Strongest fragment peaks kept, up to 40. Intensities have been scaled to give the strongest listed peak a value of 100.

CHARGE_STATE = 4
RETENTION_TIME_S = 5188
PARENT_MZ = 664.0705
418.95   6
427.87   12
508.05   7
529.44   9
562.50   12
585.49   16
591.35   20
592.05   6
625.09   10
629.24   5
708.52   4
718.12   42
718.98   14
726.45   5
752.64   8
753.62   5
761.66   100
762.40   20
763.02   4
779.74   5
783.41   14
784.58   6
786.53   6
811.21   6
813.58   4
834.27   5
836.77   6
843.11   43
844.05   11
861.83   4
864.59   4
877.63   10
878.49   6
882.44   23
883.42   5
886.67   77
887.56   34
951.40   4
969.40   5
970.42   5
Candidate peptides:
1. GSEHTVDGVSYSGELHLVHWNTTK [90%]
Molecular formula: C116H173N33O39 | Monoisotopic mass: 2652.2568 Da | Cleavages seen: 8 of 23 | Residues the ladder does not order: G1-D7, G13-E14, L15-V18, H19-K24
Marked peaks: y14+++ = 562.50, y15+++ = 591.35, y10++ = 625.09, y12++ = 718.12, b7 = 726.45, y13++ = 761.66, b8 = 783.41, b8 iso1 = 784.58, y6 = 786.53, y14++ = 843.11, y15-H2O++ = 877.63, b9 = 882.44, b9 iso1 = 883.42, y15++ = 886.67, b10-H2O = 951.40, b10 = 969.40

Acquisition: The sample analysed here came from Drosophila melanogaster. Sample details: material: whole larvae; genotype: act-Gal4, Gal80ts > UAS-Ihog-RFP; treatment: RFP-Trap pull-down of Ihog-RFP; time: 18 h transgene expression; extract: RFP-Trap immunoprecipitate. The protease here was trypsin. Acquisition details: instrument LTQ Orbitrap Velos, fragmentation CID. Expect fragment mass errors of up to 0.5 m/z.